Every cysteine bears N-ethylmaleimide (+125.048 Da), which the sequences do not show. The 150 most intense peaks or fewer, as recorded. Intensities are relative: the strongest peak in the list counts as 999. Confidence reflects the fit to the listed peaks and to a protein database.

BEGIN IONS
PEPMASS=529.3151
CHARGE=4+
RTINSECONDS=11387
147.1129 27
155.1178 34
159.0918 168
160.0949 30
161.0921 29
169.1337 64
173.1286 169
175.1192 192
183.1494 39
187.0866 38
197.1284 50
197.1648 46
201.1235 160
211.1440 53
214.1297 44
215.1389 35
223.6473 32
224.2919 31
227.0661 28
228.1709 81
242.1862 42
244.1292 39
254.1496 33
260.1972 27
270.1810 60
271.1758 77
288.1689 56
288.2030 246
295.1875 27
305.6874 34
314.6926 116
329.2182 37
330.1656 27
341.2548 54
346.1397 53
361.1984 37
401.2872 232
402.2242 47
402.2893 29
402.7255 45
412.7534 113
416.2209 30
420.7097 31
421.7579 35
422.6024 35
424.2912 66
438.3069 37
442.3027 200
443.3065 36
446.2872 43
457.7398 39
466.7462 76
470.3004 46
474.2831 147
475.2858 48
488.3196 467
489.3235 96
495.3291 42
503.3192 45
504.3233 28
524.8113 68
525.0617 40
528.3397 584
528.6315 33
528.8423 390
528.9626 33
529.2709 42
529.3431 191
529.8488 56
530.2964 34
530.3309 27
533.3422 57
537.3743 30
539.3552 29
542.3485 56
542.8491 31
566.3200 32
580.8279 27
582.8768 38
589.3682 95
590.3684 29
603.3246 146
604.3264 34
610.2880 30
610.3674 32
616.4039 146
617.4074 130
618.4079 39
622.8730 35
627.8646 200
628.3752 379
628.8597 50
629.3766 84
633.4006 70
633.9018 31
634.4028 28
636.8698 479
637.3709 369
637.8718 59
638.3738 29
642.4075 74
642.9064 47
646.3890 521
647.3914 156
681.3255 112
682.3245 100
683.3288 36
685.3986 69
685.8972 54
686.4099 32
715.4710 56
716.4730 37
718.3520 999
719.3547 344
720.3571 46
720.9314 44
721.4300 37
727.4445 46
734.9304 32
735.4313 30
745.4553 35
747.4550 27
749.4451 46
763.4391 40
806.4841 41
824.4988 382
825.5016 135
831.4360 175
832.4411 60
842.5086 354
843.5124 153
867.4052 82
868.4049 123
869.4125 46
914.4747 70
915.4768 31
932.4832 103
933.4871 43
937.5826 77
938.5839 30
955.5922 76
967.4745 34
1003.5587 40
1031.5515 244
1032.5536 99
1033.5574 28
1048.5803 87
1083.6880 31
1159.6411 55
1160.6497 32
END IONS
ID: GRFLEDITVKLPVGTSIIR
How sure: almost certain
Alternatives: none in contention
Formula: C96H164N26O27 | Precursor error: +2.5 ppm | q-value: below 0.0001 | Species: Drosophila melanogaster | Measured neutral mass: 2113.231 Da | Residues the ladder does not order: G1-R2
Fragment annotation: 169.1337 (int PV-CO), 173.1286 (int TV-CO), 175.1192 (y1), 183.1494 (int LP-CO), 197.1284 (int PV), 201.1235 (int TV), 211.1440 (int LP), 214.1297 (b2), 215.1389 (int IT), 228.1709 (int VK), 242.1862 (int KL), 254.1496 (int PVG), 271.1758 (y2-NH3), 288.2030 (y2), 295.1875 (y5^2+), 314.6926 (y6-H2O^2+), 329.2182 (int TVK), 330.1656 (int DIT), 341.2548 (int VKL), 361.1984 (b3), 401.2872 (y3), 402.2893 (y3 13C), 412.7534 (y8-H2O^2+), 416.2209 (b7^2+), 421.7579 (y8^2+), 438.3069 (int VKLP), 442.3027 (int ITVK), 443.3065 (int ITVK 13C), 446.2872 (a4), 457.7398 (b8-H2O^2+), 466.7462 (b8^2+), 474.2831 (b4), 475.2858 (b4 13C), 488.3196 (y4), 489.3235 (y4 13C), 524.8113 (parent-H2O^4+), 525.0617 (parent-NH3^4+), 533.3422 (y10-H2O^2+), 542.3485 (y10^2+), 542.8491 (y10^2+ 13C), 582.8768 (y11-H2O^2+), 589.3682 (y5), 590.3684 (y5 13C), 603.3246 (b5), 604.3264 (b5 13C), 627.8646 (b11-H2O^2+), 628.3752 (y6-H2O), 629.3766 (y6-H2O 13C), 633.4006 (y12-H2O^2+), 633.9018 (y12-H2O^2+ 13C), 634.4028 (y12-H2O^2+ 13C2), 636.8698 (b11^2+), 637.3709 (b11^2+ 13C), 637.8718 (b11^2+ 13C2), 638.3738 (b11^2+ 13C3), 642.4075 (y12^2+), 642.9064 (y12^2+ 13C), 646.3890 (y6), 647.3914 (y6 13C), 685.3986 (b12^2+), 685.8972 (b12^2+ 13C), 718.3520 (b6), 719.3547 (b6 13C), 720.3571 (b6 13C2), 727.4445 (y7-H2O), 734.9304 (b13^2+), 735.4313 (b13^2+ 13C), 745.4553 (y7), 747.4550 (y14-H2O^2+), 763.4391 (b14^2+), 824.4988 (y8-H2O), 825.5016 (y8-H2O 13C), 831.4360 (b7), 832.4411 (b7 13C), 842.5086 (y8), 843.5124 (y8 13C), 914.4747 (b8-H2O), 915.4768 (b8-H2O 13C), 932.4832 (b8), 933.4871 (b8 13C), 937.5826 (y9-H2O), 938.5839 (y9-H2O 13C), 955.5922 (y9), 1003.5587 (a9), 1031.5515 (b9), 1032.5536 (b9 13C), 1033.5574 (b9 13C2), 1083.6880 (y10), 1159.6411 (b10), 1160.6497 (b10 13C)

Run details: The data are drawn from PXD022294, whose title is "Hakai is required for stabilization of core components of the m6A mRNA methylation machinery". This one is from Drosophila melanogaster. The sample: strain: S2R+; material: cells; genotype: control knockdown (lacZ dsRNA). For digestion, trypsin was used. MS2 spectra: HCD, acquired on Q Exactive Plus.